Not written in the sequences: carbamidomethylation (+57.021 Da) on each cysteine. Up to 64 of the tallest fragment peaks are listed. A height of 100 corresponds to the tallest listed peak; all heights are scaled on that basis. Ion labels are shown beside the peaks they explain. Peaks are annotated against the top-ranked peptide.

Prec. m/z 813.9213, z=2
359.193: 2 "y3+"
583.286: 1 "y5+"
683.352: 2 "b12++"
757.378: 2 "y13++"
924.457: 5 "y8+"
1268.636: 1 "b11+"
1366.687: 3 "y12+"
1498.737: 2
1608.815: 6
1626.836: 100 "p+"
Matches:
1. IFEANKPMLSHPDK | 0.90
Modified residues: none
Molecular formula: C73H115N19O21S
Share of listed intensity explained: 94%
Bond coverage: 6 of 13
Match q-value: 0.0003
Stretches of unproven order: E3-K6, P7-L9, S10-H11, D13-K14

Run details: The peptides come from proteins digested with trypsin. Instrument | timsTOF HT.